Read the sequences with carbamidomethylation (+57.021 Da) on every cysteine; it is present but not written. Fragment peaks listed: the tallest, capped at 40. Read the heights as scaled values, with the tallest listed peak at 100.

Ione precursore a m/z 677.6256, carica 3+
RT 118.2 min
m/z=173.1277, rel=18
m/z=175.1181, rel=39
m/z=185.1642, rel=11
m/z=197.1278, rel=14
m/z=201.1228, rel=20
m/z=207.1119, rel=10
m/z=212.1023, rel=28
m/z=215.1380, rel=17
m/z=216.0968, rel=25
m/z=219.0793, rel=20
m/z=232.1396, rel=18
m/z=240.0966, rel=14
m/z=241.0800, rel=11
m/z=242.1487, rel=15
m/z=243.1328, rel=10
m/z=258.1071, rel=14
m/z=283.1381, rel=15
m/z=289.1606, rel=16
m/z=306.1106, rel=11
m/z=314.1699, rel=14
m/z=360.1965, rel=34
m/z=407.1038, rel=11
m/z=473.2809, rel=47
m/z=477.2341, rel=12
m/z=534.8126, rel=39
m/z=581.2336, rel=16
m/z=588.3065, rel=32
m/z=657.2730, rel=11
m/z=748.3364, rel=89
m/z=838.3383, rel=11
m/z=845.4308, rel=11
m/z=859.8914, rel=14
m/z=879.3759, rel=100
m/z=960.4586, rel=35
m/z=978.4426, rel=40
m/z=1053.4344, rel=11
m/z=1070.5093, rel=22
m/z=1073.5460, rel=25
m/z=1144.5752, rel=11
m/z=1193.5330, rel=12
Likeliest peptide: AM(+15.99)SFQEQSQVMCDLANR
Conf.: 90%
Modifications: oxidation on M2; Formula: C81H131N25O30S3; Observed mass: 2029.855 Da; Residues whose order the peaks leave open: A1-M2, F4-Q5, E6-Q7, S8-Q9
Matched peaks:
ion	m/z
y(1)+	175.12
int(QS)	216.10
b(2)+	219.08
int(QE-H2O)	240.10
int(QE)	258.11
y(2)+	289.16
b(3)+	306.11
y(3)+	360.20
int(MCD)	407.10
y(4)+	473.28
b(5)+	581.23
y(5)+	588.31
y(6)+	748.34
b(7)+	838.34
y(7)+	879.38
y(8)+	978.44
b(9)+	1053.43
y(10)+	1193.53

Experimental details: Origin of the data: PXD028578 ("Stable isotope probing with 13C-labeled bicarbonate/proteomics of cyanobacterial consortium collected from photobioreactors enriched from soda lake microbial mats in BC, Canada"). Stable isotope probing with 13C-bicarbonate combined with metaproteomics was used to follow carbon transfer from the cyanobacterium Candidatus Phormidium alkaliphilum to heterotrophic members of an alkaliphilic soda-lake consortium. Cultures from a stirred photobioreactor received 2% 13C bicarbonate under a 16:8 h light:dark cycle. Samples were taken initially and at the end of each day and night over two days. Recorded for this sample: organism: cyanobacterial consortium (Candidatus Phormidium alkaliphilum with heterotrophic bacteria); material: cell pellet; treatment: 13C-bicarbonate (2% 13C); setting: stirred photobioreactor, 16:8 h light:dark. Peptides were produced with trypsin as the protease. Mass spectrometer Q Exactive, fragmentation HCD.